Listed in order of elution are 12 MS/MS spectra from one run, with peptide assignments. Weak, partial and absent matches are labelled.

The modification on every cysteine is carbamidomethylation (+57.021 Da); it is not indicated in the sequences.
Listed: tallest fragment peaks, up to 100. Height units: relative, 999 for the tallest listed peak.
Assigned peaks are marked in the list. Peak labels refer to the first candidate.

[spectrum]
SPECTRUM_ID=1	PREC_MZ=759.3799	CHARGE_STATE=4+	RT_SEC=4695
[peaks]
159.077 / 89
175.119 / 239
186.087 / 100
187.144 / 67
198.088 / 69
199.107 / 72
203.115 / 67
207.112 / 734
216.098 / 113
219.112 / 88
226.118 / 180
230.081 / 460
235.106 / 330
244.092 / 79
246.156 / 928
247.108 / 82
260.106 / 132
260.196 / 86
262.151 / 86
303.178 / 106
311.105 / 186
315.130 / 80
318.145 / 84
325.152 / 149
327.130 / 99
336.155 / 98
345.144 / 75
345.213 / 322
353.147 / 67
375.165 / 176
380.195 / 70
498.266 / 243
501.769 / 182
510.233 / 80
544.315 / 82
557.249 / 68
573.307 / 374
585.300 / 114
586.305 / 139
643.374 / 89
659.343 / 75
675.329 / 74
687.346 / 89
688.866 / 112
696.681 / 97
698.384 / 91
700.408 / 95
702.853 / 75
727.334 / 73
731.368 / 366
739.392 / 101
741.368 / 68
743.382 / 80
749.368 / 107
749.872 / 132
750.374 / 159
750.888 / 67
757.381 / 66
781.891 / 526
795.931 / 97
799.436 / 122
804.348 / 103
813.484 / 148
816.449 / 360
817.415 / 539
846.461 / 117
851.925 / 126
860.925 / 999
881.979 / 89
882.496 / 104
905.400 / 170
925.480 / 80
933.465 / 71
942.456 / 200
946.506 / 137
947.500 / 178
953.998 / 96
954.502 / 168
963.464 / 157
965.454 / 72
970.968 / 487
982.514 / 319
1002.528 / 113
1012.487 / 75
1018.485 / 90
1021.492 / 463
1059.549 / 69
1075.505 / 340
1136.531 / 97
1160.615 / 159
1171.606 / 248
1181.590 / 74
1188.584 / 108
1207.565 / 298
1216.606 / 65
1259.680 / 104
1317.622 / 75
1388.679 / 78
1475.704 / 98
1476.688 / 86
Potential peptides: unassigned
Seems to contain ions of: QSEPQFTLSPPER, 2+, precursor 758.38. Ions: y1 175.119, b2 216.098, y4 498.266, y5 585.300, y6 698.384, y7 799.436, b9 1018.485, y10 1171.606

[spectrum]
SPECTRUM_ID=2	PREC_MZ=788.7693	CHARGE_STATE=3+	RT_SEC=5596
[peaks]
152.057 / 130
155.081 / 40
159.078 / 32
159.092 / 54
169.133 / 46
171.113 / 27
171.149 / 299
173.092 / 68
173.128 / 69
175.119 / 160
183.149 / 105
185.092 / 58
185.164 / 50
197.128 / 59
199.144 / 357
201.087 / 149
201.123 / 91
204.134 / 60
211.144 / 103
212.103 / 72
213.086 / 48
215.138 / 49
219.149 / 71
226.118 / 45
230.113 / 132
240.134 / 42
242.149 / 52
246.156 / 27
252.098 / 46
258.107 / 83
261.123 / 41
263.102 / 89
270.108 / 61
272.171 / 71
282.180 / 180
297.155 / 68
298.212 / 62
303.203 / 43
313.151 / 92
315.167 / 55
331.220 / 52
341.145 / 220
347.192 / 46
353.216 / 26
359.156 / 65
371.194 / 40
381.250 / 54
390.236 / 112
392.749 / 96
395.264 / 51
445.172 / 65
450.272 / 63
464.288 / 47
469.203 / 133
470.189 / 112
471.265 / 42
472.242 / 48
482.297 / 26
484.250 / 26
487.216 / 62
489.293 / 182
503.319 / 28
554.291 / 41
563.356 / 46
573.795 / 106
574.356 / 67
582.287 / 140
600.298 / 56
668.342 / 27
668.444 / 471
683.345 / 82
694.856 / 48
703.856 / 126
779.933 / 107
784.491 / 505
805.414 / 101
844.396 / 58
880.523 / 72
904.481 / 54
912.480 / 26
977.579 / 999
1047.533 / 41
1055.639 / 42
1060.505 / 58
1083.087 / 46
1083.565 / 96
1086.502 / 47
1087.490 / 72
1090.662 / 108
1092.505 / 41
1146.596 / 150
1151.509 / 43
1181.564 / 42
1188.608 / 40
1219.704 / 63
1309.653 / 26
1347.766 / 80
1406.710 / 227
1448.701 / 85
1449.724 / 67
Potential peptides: no confident match
Seems to contain ions of: QTGAELPPDPILVAR, 2+, precursor 788.94. Ions: y1 175.119, b2 230.113, y2 246.156, b5 487.216, b6 600.298, y6 668.444, y8 880.523, y9 977.579, y10 1090.662, y11 1219.704, y13 1347.766

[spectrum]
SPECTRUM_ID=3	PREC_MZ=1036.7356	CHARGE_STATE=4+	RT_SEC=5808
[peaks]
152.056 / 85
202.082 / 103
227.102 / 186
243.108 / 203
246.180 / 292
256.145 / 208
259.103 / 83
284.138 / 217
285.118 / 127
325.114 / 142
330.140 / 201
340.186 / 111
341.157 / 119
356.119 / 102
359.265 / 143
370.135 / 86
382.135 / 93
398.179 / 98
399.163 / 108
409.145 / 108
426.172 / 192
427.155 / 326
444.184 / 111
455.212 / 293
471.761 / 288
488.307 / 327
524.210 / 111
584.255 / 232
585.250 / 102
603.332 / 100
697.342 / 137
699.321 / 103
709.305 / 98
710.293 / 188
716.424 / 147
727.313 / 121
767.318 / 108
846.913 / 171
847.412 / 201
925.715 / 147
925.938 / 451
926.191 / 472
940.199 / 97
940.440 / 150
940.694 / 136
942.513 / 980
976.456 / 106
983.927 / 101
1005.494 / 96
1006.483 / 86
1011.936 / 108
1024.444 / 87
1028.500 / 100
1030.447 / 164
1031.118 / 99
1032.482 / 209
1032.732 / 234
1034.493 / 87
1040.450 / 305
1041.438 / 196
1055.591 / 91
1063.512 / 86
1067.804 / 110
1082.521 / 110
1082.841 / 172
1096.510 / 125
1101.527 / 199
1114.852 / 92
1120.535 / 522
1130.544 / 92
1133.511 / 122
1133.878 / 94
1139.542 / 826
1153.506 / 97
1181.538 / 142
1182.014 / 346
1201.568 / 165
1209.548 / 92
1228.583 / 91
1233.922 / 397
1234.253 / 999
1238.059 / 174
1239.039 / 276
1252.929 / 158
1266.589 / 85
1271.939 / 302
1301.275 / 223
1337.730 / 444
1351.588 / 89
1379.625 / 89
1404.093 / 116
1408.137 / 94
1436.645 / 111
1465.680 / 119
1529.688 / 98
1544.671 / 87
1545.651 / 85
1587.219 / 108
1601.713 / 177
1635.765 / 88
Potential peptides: no reliable match

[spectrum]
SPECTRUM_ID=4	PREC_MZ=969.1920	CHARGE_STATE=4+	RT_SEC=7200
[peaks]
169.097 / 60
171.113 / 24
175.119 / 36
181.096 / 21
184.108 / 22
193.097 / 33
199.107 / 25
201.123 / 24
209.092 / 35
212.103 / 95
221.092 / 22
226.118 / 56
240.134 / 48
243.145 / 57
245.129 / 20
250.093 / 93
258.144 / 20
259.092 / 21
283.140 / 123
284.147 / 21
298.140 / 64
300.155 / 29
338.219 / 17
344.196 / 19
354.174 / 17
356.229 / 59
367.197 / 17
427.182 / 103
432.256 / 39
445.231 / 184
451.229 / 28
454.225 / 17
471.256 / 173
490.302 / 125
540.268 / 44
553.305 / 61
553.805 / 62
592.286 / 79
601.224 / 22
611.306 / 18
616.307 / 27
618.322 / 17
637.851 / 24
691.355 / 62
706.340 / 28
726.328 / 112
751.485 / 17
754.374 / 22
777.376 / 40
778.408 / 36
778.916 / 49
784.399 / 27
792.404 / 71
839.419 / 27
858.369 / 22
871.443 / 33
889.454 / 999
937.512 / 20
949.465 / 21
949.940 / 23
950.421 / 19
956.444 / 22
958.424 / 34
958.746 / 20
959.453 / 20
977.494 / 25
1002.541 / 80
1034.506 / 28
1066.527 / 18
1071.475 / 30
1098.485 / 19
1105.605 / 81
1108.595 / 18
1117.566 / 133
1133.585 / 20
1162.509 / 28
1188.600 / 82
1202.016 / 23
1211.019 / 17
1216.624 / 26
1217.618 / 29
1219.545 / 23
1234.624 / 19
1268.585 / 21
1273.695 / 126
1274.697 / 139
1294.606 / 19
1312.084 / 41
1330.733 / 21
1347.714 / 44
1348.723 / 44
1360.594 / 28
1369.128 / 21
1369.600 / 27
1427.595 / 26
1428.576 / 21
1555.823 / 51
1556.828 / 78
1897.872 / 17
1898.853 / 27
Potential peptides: unassigned

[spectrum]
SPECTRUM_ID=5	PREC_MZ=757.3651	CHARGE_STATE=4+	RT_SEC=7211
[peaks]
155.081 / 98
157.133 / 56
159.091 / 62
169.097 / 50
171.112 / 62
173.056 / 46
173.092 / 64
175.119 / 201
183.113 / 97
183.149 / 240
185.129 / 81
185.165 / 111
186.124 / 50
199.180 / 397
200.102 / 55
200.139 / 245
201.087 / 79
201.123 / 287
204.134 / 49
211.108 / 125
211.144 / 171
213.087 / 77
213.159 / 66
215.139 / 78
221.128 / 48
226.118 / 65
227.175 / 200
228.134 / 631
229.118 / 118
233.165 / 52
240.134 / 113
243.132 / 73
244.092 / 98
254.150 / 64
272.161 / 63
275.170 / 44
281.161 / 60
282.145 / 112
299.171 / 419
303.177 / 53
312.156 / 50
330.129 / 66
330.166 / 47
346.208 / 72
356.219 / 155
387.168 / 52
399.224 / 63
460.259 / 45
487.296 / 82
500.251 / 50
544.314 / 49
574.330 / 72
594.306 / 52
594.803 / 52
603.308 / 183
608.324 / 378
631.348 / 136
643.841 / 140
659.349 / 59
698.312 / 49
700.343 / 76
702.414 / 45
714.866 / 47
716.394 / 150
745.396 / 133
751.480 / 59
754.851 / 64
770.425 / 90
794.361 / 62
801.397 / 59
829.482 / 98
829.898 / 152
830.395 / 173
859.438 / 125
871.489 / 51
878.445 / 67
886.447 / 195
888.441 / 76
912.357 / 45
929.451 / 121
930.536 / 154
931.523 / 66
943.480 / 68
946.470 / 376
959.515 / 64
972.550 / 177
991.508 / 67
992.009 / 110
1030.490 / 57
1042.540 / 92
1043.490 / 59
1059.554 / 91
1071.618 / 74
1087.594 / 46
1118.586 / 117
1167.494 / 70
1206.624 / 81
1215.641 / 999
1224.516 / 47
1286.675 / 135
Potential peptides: unknown

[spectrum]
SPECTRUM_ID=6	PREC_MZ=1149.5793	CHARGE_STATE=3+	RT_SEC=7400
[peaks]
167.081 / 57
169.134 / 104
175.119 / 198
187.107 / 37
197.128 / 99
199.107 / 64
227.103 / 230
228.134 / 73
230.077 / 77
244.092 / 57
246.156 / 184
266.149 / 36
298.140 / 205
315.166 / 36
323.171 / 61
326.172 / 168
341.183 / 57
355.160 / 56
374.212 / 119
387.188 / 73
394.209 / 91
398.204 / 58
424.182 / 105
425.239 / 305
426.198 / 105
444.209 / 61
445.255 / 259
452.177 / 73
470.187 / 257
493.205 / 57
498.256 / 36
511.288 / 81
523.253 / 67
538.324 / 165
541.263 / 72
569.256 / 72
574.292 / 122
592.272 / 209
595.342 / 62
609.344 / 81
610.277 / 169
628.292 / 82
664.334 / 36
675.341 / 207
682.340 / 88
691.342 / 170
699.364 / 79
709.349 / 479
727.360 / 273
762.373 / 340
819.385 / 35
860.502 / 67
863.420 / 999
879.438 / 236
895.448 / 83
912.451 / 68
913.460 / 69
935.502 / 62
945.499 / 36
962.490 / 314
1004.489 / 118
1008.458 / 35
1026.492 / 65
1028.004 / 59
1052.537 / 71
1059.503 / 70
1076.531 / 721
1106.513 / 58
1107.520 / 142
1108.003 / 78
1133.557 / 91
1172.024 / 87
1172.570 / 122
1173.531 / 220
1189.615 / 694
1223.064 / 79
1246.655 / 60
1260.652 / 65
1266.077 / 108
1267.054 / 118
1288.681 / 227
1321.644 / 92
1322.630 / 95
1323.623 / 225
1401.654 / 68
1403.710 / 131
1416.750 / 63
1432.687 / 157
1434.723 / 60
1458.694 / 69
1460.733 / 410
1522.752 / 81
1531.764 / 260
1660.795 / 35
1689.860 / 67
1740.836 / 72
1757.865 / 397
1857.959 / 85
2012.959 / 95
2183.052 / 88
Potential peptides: no reliable match

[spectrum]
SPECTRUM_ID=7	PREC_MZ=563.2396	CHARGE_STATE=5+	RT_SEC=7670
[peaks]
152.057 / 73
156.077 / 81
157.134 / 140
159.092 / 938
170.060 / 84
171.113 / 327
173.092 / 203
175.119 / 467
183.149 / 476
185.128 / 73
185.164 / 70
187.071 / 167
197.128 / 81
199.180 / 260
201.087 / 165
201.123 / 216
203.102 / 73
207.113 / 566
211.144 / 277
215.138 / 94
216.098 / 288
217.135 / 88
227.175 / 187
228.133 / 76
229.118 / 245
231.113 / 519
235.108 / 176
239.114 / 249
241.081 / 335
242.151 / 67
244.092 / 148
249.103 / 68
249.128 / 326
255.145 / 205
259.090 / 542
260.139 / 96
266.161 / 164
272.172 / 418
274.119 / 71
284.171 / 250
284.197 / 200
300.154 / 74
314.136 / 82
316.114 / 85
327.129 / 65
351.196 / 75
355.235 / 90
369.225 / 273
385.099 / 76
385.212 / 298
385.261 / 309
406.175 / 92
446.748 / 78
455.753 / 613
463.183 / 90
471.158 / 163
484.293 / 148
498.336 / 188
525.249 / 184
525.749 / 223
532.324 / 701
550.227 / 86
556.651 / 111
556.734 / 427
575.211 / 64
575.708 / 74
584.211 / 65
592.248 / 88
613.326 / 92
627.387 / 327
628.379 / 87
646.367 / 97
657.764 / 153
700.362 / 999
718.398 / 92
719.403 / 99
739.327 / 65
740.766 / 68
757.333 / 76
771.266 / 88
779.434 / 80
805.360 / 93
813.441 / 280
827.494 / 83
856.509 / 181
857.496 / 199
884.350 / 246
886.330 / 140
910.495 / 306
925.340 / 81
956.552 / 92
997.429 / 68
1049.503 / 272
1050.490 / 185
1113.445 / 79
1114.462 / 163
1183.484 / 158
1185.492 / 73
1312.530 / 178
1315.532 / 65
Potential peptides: no reliable match

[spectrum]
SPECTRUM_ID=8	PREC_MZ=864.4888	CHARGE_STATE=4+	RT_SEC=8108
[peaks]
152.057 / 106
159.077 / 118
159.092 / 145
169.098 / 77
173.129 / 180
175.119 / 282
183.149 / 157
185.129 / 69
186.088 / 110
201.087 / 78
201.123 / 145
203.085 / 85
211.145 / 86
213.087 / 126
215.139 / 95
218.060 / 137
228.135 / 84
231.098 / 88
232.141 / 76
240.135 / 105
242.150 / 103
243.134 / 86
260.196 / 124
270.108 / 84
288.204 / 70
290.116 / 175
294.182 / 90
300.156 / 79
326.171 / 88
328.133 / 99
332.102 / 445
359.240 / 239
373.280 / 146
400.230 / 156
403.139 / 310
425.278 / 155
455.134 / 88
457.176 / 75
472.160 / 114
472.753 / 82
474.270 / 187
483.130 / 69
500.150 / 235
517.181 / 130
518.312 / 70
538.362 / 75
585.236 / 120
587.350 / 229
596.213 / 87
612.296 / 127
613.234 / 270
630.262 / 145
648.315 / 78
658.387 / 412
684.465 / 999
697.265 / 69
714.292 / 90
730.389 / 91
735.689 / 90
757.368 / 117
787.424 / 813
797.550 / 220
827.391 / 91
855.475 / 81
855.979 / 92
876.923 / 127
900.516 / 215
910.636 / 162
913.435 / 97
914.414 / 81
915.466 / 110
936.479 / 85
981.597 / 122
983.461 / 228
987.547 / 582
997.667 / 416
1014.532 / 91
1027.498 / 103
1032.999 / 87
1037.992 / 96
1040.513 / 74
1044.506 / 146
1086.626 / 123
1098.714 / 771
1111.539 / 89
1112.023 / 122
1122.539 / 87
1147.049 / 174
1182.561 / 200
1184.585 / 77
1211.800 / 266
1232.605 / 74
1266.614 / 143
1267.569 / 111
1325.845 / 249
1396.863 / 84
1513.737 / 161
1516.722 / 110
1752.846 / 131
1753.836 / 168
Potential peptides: no reliable match
Seems to contain ions of: TGMLDADGNVRDLSAHVPDLSGAAVSIEALDALR, 4+, precursor 863.19. Ions: b2 159.077, y1 175.119, y2 288.204, b3 290.116, y3 359.240, y4 474.270, y5 587.350, y6 658.387, y8 900.516, y9 987.547

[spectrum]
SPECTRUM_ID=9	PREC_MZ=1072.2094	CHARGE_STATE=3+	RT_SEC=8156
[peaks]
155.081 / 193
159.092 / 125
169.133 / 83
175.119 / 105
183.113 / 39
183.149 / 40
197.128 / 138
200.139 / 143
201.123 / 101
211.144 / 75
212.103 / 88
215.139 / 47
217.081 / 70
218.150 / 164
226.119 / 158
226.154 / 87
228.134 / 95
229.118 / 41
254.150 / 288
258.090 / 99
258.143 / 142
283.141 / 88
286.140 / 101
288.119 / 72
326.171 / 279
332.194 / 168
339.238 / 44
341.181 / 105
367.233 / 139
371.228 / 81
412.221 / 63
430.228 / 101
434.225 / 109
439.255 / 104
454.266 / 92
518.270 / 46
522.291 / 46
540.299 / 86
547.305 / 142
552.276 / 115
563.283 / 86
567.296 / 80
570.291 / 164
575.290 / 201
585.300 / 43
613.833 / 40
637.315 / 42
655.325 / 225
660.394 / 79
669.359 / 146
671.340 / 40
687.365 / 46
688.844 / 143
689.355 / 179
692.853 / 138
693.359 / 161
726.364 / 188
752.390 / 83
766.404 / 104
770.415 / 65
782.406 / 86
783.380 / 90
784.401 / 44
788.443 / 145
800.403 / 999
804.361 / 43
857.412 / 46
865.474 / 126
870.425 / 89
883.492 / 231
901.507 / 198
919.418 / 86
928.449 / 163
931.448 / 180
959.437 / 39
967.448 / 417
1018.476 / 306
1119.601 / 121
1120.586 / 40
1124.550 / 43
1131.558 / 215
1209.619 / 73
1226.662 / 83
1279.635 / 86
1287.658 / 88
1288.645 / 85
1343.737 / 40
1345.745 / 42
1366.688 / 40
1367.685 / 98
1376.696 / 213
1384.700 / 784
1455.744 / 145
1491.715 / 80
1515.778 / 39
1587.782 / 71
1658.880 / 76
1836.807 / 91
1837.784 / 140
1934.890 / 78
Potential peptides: unidentified
Seems to contain ions of: VTSAAGTVTLPVEITDAMAPGVLSMPQGWGQK, 3+, precursor 1071.55. Ions: b2 201.123, y3 332.194, b5 430.228, y4 518.270, y5 575.290, b8 687.365, y7 800.403, y8 931.448, y9 1018.476, y10 1131.558, b13 1226.662, y12 1287.658, y13 1384.700, y14 1455.744

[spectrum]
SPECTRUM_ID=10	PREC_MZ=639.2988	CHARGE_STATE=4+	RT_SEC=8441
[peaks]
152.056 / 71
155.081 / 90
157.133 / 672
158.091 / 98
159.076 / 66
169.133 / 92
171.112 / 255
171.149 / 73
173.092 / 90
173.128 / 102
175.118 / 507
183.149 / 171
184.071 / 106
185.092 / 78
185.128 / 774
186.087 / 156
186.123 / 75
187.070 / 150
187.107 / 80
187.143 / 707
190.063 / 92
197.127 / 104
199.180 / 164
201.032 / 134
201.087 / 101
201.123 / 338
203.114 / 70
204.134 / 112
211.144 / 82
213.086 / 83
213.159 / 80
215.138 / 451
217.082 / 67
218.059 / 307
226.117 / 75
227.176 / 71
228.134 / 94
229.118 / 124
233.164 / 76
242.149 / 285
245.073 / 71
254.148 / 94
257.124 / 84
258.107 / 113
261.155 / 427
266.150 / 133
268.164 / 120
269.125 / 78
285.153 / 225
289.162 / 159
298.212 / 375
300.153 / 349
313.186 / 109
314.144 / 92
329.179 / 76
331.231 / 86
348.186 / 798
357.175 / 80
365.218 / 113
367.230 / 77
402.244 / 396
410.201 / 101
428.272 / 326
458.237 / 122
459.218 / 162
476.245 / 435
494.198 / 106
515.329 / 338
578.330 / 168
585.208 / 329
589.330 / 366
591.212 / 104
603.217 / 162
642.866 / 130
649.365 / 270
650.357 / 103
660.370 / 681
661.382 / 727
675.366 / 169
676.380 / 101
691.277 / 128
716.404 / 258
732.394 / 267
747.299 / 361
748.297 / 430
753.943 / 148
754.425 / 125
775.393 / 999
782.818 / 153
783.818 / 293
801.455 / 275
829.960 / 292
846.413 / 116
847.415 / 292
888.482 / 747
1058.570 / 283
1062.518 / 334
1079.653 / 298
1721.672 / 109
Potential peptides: unassigned

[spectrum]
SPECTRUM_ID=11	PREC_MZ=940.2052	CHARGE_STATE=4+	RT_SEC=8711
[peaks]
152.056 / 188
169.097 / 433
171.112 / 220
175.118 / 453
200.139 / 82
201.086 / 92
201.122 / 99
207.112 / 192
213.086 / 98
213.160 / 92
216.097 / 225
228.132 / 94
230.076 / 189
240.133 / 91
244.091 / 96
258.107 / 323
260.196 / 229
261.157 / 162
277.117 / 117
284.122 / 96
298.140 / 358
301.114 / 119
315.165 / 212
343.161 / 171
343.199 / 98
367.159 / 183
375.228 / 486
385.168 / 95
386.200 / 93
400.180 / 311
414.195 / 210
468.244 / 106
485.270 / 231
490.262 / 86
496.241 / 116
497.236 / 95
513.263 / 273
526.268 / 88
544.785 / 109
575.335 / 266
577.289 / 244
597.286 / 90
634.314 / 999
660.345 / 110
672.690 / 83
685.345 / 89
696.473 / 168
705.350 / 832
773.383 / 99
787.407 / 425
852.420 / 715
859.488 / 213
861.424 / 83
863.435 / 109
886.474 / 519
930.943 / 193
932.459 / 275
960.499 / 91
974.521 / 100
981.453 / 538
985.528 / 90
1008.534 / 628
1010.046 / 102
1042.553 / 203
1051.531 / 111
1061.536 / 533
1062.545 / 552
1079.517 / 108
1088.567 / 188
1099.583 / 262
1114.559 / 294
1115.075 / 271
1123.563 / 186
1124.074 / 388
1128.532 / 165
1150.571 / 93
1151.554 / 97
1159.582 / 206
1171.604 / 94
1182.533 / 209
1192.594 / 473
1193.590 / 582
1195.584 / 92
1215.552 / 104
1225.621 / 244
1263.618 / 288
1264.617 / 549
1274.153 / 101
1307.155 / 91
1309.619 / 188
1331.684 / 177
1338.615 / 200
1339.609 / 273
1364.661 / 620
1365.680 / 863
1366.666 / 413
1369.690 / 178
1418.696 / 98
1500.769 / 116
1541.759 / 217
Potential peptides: unassigned

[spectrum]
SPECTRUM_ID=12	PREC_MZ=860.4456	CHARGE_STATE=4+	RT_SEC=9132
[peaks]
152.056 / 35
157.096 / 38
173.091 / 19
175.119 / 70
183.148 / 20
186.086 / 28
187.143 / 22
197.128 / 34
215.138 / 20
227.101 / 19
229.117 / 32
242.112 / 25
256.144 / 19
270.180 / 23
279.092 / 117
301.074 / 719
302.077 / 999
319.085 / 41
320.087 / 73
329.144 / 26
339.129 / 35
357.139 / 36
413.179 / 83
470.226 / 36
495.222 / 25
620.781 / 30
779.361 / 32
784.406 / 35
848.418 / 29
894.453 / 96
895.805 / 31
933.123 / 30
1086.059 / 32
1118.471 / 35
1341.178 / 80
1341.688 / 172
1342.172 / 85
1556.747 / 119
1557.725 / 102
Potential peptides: no peptide assigned

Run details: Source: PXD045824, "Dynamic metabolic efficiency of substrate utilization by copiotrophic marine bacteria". The study covers Alteromonas macleodii and Ruegeria pomeroyi DSS-3. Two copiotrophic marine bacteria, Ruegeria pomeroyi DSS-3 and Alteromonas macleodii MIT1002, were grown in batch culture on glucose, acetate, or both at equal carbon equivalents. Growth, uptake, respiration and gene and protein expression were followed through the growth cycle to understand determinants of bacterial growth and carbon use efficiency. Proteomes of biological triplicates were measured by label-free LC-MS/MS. Sample conditions: strain: DSS-3; material: cells; medium: glucose + acetate. Protein cleavage by trypsin. Which instrument? Orbitrap Fusion.